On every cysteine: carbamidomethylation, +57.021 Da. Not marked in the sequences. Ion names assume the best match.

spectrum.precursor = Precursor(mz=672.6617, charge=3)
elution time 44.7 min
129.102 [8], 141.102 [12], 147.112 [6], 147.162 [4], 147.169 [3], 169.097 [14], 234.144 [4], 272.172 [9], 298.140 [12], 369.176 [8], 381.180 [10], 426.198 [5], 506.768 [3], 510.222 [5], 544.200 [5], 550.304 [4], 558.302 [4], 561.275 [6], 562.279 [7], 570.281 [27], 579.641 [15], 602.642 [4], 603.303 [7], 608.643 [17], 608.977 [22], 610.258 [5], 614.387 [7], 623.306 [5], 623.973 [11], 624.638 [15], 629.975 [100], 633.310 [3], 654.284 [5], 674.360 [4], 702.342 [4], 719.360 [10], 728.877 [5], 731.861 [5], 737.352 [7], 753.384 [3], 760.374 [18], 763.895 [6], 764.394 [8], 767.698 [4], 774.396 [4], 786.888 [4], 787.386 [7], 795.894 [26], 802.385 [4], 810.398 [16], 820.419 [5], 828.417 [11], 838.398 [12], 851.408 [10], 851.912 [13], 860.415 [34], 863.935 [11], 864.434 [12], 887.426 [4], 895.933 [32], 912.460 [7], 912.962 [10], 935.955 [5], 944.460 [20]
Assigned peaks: 129.102 = y1-H2O | 147.112 = y1 | 298.140 = int(PAE) | 369.176 = y6 2+ | 381.180 = y3 | 426.198 = b5 | 510.222 = y4 | 623.306 = y5 | 629.975 = y17 3+ | 731.861 = y12 2+ | 737.352 = y6 | 760.374 = y13 2+ | 763.895 = y14-CH4SO 2+ | 764.394 = y14-CH4SO 2+ 13C | 774.396 = y7-CH4SO | 786.888 = y14-H2O 2+ | 787.386 = y14-NH3 2+ | 795.894 = y14 2+ | 828.417 = y15-CH4SO 2+ | 838.398 = y7 | 851.408 = y15-H2O 2+ | 851.912 = y15-H2O 2+ 13C | 860.415 = y15 2+ | 863.935 = y16-CH4SO 2+ | 864.434 = y16-CH4SO 2+ 13C | 887.426 = y16-NH3 2+ | 895.933 = y16 2+ | 912.460 = y17-CH4SO 2+ | 912.962 = y17-CH4SO 2+ 13C | 935.955 = y17-NH3 2+ | 944.460 = y17 2+
Candidate sequences:
  GAPAEAGKEQKE(-h2o)TNIESM(ox)K: 50%
  GAPAEAGKE(-h2o)QKETNIESM(ox)K: 30%
  something unlisted: 20%
The fragments leave the site open.
Observed mass: 2014.963 Da

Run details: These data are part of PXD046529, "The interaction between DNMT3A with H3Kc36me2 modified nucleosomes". Source species: Homo sapiens. Digested with trypsin. Instrument = Orbitrap Fusion Lumos.